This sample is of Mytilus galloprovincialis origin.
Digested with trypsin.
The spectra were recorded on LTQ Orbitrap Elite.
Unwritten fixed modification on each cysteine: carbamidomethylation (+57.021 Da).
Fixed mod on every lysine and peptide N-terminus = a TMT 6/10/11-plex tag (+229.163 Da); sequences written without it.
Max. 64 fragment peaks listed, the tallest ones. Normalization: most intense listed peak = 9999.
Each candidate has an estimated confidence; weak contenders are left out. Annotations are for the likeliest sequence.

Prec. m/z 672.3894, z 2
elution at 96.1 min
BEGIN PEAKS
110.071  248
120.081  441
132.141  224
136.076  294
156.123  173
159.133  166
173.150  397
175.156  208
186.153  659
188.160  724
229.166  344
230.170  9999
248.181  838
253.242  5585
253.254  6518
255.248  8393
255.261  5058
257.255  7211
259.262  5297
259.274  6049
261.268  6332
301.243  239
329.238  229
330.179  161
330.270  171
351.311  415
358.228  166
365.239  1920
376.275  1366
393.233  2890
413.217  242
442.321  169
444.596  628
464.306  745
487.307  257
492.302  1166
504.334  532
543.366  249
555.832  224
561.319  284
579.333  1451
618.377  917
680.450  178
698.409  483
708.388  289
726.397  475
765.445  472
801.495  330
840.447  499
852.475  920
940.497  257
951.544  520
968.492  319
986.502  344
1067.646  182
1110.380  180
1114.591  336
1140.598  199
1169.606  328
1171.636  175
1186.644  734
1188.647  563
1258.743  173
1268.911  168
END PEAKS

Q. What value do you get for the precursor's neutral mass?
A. (m/z − 1.00728) × 2 = 1342.764 Da.

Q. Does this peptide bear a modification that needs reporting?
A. No, nothing to report.

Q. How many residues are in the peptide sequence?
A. It has 7 residues.

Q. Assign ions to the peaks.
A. 120.081 -> imm F, 136.076 -> imm Y, 230.170 -> intact tag, 365.239 -> a1, 376.275 -> y1, 393.233 -> b1, 464.306 -> a2, 487.307 -> y2-NH3, 492.302 -> b2, 504.334 -> y2, 561.319 -> b3-H2O, 579.333 -> b3, 618.377 -> y3, 698.409 -> a4, 708.388 -> b4-H2O, 726.397 -> b4, 765.445 -> y4, 840.447 -> b5, 852.475 -> y5, 951.544 -> y6

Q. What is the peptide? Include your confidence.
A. {"YVSFNQK": 0.99}

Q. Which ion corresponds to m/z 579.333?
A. Peak at m/z 579.333, assigned b3: the first 3 residues (YVS), charge 1+.

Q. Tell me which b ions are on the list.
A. b1, b2, b3, b4 and b5.

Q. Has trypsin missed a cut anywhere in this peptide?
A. None present.